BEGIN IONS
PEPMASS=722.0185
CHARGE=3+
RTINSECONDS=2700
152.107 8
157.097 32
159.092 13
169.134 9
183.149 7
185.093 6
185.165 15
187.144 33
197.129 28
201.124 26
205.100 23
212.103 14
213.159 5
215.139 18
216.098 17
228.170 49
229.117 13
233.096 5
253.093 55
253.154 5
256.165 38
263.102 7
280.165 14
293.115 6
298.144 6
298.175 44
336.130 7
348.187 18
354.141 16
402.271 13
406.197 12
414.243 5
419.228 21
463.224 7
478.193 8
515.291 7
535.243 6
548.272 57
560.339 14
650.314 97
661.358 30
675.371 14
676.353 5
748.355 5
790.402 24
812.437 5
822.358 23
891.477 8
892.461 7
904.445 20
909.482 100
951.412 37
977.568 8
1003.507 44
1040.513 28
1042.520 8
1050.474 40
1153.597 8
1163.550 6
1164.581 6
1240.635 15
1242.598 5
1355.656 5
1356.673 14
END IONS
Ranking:
  LTTMSGAFDSLMPHDLVNSK 99%
PTMs: none | Monoisotopic mass: 2163.0340 Da | Precursor error: -0.2 ppm | Matched intensity: 30% | Cleavages seen: 10 of 19 | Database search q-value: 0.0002 | From protein: Bifunctional DNA-directed RNA polymerase subunit beta-beta' (rpoBC, O25806) | Taxon: Helicobacter pylori | Measured neutral mass: 2163.034 Da | Stretches of unproven order: L1-T2, T3-F8, L16-V17, N18-K20
Matched peaks: 909.48 = y8, 298.18 = b3-H2O, 187.14 = a2, 1040.51 = y9, 197.13 = b2-H2O, 348.19 = y3, 215.14 = b2, 216.10 = int(SGA), 1240.64 = y11, 560.34 = y5, 675.37 = y6, 891.48 = y8-H2O, 1153.60 = y10, 892.46 = y8-NH3, 463.22 = int(FDSL), 812.44 = y7, 1355.66 = y12

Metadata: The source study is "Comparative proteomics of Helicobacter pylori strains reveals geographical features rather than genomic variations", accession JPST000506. Sample details: organism: Helicobacter pylori. Protein cleavage by trypsin.